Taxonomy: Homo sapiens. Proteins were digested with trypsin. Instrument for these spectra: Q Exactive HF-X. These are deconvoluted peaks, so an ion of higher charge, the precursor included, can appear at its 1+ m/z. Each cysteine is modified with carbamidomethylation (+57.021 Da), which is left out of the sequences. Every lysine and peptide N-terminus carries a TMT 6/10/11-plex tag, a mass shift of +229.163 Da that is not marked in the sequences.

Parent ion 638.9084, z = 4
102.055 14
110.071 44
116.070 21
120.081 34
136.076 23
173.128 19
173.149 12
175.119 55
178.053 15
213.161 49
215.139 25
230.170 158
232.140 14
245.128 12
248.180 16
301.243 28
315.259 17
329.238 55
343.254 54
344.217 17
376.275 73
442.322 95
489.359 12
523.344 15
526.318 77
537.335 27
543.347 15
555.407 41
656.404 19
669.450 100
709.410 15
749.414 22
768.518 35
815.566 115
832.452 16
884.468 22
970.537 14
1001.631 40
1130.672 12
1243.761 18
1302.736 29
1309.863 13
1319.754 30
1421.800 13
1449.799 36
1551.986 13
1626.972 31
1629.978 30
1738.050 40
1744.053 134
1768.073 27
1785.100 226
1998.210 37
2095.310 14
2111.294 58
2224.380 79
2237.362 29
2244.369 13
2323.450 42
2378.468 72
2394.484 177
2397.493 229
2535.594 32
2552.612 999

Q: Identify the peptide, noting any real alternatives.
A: {"VILNVPSKLEADKIIGR": "99%"}

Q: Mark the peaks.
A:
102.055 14 imm(E)
110.071 44 unknown
116.070 21 unknown
120.081 34 unknown
136.076 23 unknown
173.128 19 unknown
173.149 12 unknown
175.119 55 y1
178.053 15 unknown
213.161 49 unknown
215.139 25 unknown
230.170 158 intact tag
232.140 14 y2
245.128 12 unknown
248.180 16 unknown
301.243 28 a1
315.259 17 unknown
329.238 55 b1
343.254 54 unknown
344.217 17 unknown
376.275 73 unknown
442.322 95 b2
489.359 12 unknown
523.344 15 unknown
526.318 77 unknown
537.335 27 unknown
543.347 15 unknown
555.407 41 b3
656.404 19 unknown
669.450 100 b4
709.410 15 unknown
749.414 22 unknown
768.518 35 b5
815.566 115 y5
832.452 16 unknown
884.468 22 unknown
970.537 14 unknown
1001.631 40 y7
1130.672 12 y8
1243.761 18 y9
1302.736 29 unknown
1309.863 13 b8
1319.754 30 unknown
1421.800 13 unknown
1449.799 36 unknown
1551.986 13 b10
1626.972 31 unknown
1629.978 30 unknown
1738.050 40 b12
1744.053 134 unknown
1768.073 27 y12-17
1785.100 226 y12
1998.210 37 y14
2095.310 14 b13
2111.294 58 y15
2224.380 79 y16
2237.362 29 unknown
2244.369 13 unknown
2323.450 42 unknown
2378.468 72 unknown
2394.484 177 unknown
2397.493 229 unknown
2535.594 32 unknown
2552.612 999 p

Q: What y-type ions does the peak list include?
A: y1, y2, y5, y7, y8, y9, y12, y14, y15 and y16.

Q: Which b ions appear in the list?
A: b1, b2, b3, b4, b5, b8, b10, b12 and b13.

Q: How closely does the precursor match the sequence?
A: The error is +0.4 ppm, given a calculated m/z of 638.9081.

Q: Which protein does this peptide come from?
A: Desmocollin-3 (DSC3, Q14574), residues 35 to 51.